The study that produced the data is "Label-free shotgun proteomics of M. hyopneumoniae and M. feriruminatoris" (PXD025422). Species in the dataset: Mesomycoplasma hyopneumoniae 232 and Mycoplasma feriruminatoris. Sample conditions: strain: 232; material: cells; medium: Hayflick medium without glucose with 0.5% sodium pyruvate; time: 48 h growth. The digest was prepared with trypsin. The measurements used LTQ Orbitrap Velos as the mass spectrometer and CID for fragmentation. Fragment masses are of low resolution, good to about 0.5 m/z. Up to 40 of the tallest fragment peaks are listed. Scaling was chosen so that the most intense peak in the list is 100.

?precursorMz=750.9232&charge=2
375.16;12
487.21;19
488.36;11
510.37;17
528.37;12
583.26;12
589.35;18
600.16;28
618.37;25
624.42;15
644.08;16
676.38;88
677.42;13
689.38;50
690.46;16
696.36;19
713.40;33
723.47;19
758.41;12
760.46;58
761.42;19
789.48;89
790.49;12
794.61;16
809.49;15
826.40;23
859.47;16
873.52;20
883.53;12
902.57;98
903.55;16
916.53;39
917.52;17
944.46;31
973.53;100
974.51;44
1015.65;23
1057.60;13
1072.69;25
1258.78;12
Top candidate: TITLVGGVAANSEIR (near certain, 99%)
Modified residues: none | Molecular formula: C64H113N19O22 | Theoretical neutral mass: 1499.8308 Da | Error: +0.7 ppm | Explained intensity: 47% | Bonds covered: 8 of 14 | Source protein: tRNA N6-adenosine threonylcarbamoyltransferase (tsaD, Q5ZZQ1) | Species: Mesomycoplasma hyopneumoniae | Residues the ladder does not order: T1-I2, T3-L4, N11-R15
Fragment assignments: 618.37 -> y5; 689.38 -> y6 +A; 760.46 -> y7 +A; 859.47 -> y8 +V; 916.53 -> y9 +G; 973.53 -> y10 +G; 1072.69 -> y11 +V; 644.08 -> y13^2 +TL; 528.37 -> b5; 883.53 -> b10; 510.37 -> b5-H2O; 624.42 -> b7-H2O; 723.47 -> b8-H2O; 794.61 -> b9-H2O; 487.21 -> y10^2 or y4-NH3; 690.46 -> y6 isotope; 761.42 -> y7 isotope; 917.52 -> y9 isotope; 974.51 -> y10 isotope